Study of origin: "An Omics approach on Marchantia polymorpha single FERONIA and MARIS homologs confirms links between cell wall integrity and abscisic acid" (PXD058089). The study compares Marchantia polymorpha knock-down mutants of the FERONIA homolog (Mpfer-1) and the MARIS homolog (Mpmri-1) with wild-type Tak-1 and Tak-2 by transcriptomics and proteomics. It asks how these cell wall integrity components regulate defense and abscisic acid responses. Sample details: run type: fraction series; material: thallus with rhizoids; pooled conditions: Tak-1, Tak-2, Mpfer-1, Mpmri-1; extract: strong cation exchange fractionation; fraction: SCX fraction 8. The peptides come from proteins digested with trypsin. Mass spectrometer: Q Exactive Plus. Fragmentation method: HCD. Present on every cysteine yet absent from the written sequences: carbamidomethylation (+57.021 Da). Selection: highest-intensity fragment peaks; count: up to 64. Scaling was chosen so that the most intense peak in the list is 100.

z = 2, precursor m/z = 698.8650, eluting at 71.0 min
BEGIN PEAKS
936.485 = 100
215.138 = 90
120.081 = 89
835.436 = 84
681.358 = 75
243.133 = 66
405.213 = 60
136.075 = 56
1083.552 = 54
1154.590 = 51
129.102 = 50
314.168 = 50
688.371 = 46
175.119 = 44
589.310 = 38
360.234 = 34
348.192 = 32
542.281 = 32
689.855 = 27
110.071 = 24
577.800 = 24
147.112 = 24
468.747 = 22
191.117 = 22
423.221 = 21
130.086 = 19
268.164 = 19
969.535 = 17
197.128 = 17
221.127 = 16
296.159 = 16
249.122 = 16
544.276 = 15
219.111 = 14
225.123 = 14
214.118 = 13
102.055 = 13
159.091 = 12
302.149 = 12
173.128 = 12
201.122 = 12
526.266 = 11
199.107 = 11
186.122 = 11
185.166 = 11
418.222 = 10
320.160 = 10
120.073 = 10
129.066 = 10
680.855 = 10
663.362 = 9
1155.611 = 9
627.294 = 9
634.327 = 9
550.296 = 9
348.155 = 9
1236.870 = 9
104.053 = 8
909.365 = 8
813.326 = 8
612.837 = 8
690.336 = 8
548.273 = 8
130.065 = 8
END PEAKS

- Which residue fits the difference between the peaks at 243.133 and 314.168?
  Between the peaks lies a gap of 71.035, matching alanine (A), for which the residue mass is 71.037.

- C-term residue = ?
  R, that is, arginine.

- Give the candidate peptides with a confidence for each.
  ELAFTFVNDGKR (prob. 0.99)

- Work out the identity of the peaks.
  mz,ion
936.485,y8
215.138,a2
120.081,immonium F
835.436,y7
243.133,b2
1083.552,y9
1154.590,y10
314.168,b3
688.371,y6
175.119,y1
360.234,y3
348.192,int. TFV
542.281,y9 2+
689.855,precursor-H2O 2+
577.800,y10 2+
468.747,y8 2+
191.117,int. AF-CO
221.127,int. FT-CO
296.159,b3-H2O
249.122,int. FT
544.276,b5-H2O
219.111,int. AF
225.123,b2-H2O
214.118,int. VN
102.055,a1
302.149,int. AFT-H2O
186.122,int. GK
418.222,y7 2+
320.160,int. AFT

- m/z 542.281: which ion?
  m/z 542.281 is due to y9 2+, that is, the last 9 residues (FTFVNDGKR), charge 2+.

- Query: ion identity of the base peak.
  Identity of m/z 936.485: y8 - the last 8 residues (TFVNDGKR), charge 1+.